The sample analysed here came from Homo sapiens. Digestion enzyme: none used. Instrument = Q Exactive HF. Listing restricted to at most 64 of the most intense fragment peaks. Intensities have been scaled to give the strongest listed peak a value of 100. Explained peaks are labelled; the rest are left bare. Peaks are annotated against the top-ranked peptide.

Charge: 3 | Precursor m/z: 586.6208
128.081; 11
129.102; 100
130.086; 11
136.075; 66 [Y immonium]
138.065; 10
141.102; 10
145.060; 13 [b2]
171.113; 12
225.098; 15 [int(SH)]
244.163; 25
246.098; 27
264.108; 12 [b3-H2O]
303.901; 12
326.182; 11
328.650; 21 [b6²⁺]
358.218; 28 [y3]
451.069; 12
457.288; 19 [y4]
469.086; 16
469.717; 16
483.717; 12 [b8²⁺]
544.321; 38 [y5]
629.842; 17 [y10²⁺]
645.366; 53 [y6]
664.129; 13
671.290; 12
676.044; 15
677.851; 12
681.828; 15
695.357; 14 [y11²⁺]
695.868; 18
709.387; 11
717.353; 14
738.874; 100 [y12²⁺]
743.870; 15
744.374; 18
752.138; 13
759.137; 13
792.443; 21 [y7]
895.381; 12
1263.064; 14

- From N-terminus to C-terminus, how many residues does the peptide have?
  Length: 15 residues.

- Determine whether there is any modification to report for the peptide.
  Yes. To report: amidation on the C-terminus.

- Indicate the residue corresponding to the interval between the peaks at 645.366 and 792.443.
  Delta = 147.077; match: phenylalanine (F) (residue mass 147.068).

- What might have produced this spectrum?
  1. GSHSMRYFFTSVSRP-(-0.98) | 99%

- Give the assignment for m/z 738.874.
  m/z 738.874 is due to y12²⁺, that is, the last 12 residues (SMRYFFTSVSRP), charge 2+.

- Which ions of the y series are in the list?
  y3, y4, y5, y6, y7, y10, y11 and y12.